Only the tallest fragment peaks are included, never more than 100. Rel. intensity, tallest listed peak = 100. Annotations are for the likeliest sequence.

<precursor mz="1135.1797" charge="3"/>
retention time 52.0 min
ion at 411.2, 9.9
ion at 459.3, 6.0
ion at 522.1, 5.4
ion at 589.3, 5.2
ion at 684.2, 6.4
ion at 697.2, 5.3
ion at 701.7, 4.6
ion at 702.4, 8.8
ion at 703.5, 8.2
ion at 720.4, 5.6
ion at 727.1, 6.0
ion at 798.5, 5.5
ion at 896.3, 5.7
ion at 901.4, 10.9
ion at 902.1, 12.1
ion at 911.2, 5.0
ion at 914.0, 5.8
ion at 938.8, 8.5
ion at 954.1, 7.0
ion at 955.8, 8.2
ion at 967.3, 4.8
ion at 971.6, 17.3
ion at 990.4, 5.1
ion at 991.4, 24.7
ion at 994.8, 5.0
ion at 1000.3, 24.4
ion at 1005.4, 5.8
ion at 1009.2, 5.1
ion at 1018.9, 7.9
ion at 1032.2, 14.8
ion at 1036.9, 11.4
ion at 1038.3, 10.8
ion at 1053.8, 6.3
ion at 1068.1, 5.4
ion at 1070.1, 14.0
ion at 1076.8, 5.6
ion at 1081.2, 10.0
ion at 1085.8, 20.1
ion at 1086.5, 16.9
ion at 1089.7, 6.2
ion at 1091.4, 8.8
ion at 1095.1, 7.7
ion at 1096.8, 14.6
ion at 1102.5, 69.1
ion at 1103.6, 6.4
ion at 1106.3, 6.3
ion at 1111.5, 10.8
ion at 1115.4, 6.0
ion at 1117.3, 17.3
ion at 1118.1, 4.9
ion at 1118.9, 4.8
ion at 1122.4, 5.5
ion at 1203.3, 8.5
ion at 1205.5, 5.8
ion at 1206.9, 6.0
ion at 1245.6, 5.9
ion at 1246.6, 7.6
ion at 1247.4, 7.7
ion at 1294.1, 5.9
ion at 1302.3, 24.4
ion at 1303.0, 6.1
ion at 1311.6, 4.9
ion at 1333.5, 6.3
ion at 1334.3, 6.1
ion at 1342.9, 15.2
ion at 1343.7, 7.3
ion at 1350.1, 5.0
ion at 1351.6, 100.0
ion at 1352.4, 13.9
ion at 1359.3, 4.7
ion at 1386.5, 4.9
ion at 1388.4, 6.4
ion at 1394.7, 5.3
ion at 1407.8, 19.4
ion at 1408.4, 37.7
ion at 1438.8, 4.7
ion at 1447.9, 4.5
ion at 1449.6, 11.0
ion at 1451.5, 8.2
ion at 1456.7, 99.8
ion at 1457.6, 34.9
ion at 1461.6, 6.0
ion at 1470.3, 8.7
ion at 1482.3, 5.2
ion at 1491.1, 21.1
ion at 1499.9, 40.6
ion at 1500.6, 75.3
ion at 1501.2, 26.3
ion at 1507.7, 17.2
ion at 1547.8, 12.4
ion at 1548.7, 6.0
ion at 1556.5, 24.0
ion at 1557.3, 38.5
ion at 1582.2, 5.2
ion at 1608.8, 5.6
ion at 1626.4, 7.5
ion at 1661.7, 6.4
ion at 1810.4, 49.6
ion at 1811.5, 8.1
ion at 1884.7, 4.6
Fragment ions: y3 at 411.2 | y8 at 991.4 | y9 at 1106.3 | y10 at 1205.5 | y12^2 at 720.4 | y16^2 at 914.0 | y19^2 at 1095.1 | y21^2 at 1203.3 | y22^2 at 1246.6 | y24^2 at 1351.6 | y25^2 at 1408.4 | y26^2 at 1456.7 | y27^2 at 1500.6 | y28^2 at 1556.5 | y28^3 at 1038.3 | y29^3 at 1081.2 | b5 at 589.3 | b6 at 702.4 | y25-H3PO4^2 at 1359.3 | y26-H3PO4^2 at 1407.8 | y27-H3PO4^2 at 1451.5 | y27-H2O^2 at 1491.1 | y28-H3PO4^2 at 1507.7 | y28-H2O^2 at 1547.8 | y26^3 or a9 at 971.6 | parent-H3PO4^3 at 1102.5
Proposed peptide: YQISPIPLSSETC[+57.0215]TSNVSSFVDS[+79.9663]PTSKS[+79.9663]PK
How sure: toss-up
Runners-up: YQISPIPLSSETC[+57.0215]TSNVSSFVDSPTS[+79.9663]KS[+79.9663]PK, long shot; YQISPIPLSSETC[+57.0215]TSNVSSFVDS[+79.9663]PTS[+79.9663]KSPK, long shot; YQISPIPLSSETC[+57.0215]TSNVSSFVDSPT[+79.9663]SKS[+79.9663]PK, long shot

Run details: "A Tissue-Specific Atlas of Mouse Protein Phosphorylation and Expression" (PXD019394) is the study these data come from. The origin of the sample is Mus musculus. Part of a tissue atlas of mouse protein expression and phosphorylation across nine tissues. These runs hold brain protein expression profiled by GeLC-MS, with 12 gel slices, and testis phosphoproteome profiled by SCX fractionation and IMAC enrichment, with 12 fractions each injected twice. Recorded for this sample: run type: fraction series; material: testis; extract: phosphopeptides, SCX-IMAC enrichment; fraction: 4. The peptides result from digestion with trypsin. The peptide ions were fragmented by CID; the mass spectrometer was LTQ Orbitrap. Fragment tolerance: 0.5 m/z.